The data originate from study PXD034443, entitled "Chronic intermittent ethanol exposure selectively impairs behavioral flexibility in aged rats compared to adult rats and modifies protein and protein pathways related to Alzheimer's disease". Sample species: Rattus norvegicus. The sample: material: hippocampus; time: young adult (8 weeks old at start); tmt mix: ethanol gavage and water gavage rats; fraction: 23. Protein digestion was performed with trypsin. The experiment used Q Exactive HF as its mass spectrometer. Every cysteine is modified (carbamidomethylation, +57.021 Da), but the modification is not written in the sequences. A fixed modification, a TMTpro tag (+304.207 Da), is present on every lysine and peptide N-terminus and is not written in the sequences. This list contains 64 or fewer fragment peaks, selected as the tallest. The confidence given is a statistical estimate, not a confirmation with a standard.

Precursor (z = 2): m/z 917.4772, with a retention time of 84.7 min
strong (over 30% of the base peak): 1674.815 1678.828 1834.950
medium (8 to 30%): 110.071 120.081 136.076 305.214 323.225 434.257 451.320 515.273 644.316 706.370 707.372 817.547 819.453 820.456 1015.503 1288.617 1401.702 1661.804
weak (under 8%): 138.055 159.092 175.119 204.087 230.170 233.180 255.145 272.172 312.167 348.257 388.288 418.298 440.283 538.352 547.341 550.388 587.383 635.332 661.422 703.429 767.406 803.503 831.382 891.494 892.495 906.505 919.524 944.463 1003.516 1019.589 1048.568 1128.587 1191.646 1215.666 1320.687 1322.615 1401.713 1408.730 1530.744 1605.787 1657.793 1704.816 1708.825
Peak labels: 175.12 -> y1 +R, 272.17 -> y2 +P, 515.27 -> y4 +WG, 644.32 -> y5 +E, 434.26 -> b1 +E, 547.34 -> b2 +L, 707.37 -> b3 +C, 820.46 -> b4 +L, 891.49 -> b5 +A, 255.15 -> y2-NH3, 312.17 -> y3-NH3, 159.09 -> imm W, 305.21 -> whole tag
Proposed sequence: ELCLALGEEWGPR - 0.90
Mods: only the fixed ones; Chemical formula: C75[13C]7H129N19[15N]2O24S; Monoisotopic mass: 1832.9416 Da; Matched intensity: 16%; Bond coverage: 9 of 12; Neutral mass: 1832.940 Da; Order not shown by the fragments: L6-E8, W10-G11